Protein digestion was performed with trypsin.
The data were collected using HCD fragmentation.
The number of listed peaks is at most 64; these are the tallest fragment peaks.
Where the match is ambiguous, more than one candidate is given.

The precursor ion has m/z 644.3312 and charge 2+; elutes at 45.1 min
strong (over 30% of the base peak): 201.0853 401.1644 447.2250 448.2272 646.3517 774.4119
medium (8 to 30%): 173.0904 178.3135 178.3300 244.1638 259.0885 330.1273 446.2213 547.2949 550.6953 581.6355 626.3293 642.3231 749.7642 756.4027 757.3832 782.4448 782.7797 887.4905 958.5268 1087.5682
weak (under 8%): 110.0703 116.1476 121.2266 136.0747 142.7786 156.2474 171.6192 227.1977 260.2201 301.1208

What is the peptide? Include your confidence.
{"AEEAIQPSAFPK": "99%"}

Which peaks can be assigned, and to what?
173.0904 a2, 201.0853 b2, 244.1638 y2, 259.0885 int. EE, 330.1273 b3, 401.1644 b4, 646.3517 y6, 756.4027 y7-H2O, 757.3832 y7-NH3, 774.4119 y7, 887.4905 y8, 958.5268 y9, 1087.5682 y10

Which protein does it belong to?
Glutathione S-transferase kappa (FGENESH: predicted gene_2.551, A0A0K3CEA2, Rhodotorula toruloides), residues 126 to 137.